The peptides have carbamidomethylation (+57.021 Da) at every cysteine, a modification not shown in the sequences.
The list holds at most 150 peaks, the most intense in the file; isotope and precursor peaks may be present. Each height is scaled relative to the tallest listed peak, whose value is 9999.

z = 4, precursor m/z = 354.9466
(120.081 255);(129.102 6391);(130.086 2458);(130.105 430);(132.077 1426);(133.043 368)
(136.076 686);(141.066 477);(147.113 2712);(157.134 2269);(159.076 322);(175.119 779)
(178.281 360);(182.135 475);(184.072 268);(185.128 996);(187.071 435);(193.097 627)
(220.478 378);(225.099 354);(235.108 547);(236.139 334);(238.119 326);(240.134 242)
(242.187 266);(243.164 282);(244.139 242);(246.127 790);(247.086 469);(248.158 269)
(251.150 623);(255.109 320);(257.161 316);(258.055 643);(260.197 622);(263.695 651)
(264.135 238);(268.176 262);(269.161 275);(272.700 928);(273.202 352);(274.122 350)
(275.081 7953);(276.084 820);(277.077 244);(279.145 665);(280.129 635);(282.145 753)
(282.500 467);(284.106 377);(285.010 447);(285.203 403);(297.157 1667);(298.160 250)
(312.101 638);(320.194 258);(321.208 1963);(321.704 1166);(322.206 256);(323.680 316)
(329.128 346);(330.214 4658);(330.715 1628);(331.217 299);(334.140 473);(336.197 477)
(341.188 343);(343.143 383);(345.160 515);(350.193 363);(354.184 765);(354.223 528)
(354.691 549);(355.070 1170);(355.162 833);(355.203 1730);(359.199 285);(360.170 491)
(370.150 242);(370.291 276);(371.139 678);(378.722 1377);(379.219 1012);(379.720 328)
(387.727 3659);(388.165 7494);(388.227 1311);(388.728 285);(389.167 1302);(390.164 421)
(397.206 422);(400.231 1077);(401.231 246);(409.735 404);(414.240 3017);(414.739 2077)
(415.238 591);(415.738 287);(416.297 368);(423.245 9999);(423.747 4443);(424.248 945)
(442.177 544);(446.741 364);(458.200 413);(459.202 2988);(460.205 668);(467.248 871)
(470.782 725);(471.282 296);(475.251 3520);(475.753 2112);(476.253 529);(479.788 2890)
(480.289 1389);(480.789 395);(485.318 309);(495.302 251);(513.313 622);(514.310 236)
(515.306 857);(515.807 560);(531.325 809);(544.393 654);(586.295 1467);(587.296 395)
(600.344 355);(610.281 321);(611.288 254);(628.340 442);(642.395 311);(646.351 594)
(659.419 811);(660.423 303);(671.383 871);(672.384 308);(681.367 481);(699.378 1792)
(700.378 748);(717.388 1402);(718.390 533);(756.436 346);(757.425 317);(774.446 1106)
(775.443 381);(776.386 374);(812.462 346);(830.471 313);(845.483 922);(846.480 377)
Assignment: NCLALADDRKLK - 99%
Modified residues: only the fixed ones
Elemental formula: C59H105N19O19S
Calculated mass: 1415.7555 Da
Share of listed intensity explained: 68%
Measured neutral mass: 1415.757 Da
Order taken from the database: N1-C2, R9-K10
Peaks accounted for:
423.245  y7++
275.081  b2
388.165  b3
129.102  y1-H2O
330.214  y5++
423.747  y7++ isotope
387.727  y6++
414.240  y7-H2O++
459.202  b4
479.788  y8++
147.113  y1
130.086  y1-NH3
157.134  int(LA-CO)
414.739  y7-H2O++ isotope
321.208  y5-H2O++
330.715  y5++ isotope
480.289  y8++ isotope
378.722  y6-H2O++
388.227  y6++ isotope
389.167  b3 isotope
321.704  y5-NH3++
774.446  y6
400.231  int(DRK)
185.128  int(LA)
424.248  y7++ 2nd isotope
272.700  y4++
845.483  y7
515.306  y9++
276.084  b2 isotope
659.419  y5
246.127  int(CL-CO)
470.782  y8-H2O++
371.139  b3-NH3
460.205  b4 isotope
544.393  y4
258.055  b2-NH3
260.197  y2
513.313  int(DRKL)
415.238  y7-H2O++ 2nd isotope
515.807  y9++ isotope
442.177  b4-NH3
345.160  int(CLA)
360.170  a3
182.135  y4+++
247.086  a2
282.500  y7+++
187.071  int(AD)
130.105  y1-H2O isotope
458.200  int(ADDR)
285.203  int(RK)
480.789  y8++ 2nd isotope
775.443  y6 isotope
220.478  y5+++
846.480  y7 isotope
133.043  imm C(cam)
273.202  y4++ isotope
274.122  int(CL)
756.436  y6-H2O
159.076  int(AD-CO)
757.425  y6-NH3
642.395  y5-NH3
660.423  y5 isotope
331.217  y5++ 2nd isotope
471.282  y8-H2O++ isotope
415.738  y7-H2O++ 3rd isotope
388.728  y6++ 2nd isotope
242.187  y2-H2O
320.194  y8+++
322.206  y5-NH3++ isotope
401.231  int(DRK) isotope
370.150  b3-H2O

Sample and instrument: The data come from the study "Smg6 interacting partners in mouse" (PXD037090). Species: Mus musculus. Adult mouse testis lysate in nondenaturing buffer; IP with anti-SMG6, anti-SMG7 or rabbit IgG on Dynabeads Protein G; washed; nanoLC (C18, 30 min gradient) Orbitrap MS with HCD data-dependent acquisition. Sample details: material: chromatoid body from testis; genotype: Smg6 germ-cell conditional knockout (Ngn3-Cre); extract: DDX4 immunoprecipitation (chromatoid body isolation). Digested with trypsin. These are HCD spectra acquired on LTQ Orbitrap Elite.